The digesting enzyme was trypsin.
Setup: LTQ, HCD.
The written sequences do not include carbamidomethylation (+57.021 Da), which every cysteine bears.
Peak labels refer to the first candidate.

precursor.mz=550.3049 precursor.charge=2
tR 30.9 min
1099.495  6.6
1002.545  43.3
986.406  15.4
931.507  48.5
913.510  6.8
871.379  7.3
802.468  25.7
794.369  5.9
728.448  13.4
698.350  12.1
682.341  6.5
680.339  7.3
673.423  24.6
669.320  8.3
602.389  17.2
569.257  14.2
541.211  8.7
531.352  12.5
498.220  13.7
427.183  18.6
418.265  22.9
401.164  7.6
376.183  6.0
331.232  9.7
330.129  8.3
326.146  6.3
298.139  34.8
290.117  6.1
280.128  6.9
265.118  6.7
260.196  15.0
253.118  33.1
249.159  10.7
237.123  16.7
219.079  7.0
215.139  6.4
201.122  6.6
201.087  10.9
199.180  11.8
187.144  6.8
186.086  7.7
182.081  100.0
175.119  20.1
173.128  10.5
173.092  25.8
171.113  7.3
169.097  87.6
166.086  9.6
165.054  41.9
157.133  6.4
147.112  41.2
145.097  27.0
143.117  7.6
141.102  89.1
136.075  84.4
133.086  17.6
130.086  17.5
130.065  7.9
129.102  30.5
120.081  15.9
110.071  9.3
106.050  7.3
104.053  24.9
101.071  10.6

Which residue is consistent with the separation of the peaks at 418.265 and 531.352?
With a residue mass of 113.084, leucine or isoleucine (L/I) matches the gap of 113.087.

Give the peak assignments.
* 129.102 = y1-H2O
* 130.086 = y1-NH3
* 141.102 = a2
* 147.112 = y1
* 169.097 = b2
* 173.092 = AE-CO internal
* 173.128 = IS-CO internal
* 201.087 = AE internal
* 201.122 = IS internal
* 260.196 = y2
* 280.128 = b3-H2O
* 298.139 = b3
* 330.129 = AEE internal
* 331.232 = y3
* 401.164 = AEEA internal
* 418.265 = y4
* 427.183 = b4
* 498.220 = b5
* 531.352 = y5
* 569.257 = b6
* 602.389 = y6
* 673.423 = y7
* 682.341 = b7
* 802.468 = y8
* 931.507 = y9
* 1002.545 = y10

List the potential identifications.
PAEEAAISALK [0.99]

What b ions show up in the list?
b2, b3, b4, b5, b6 and b7.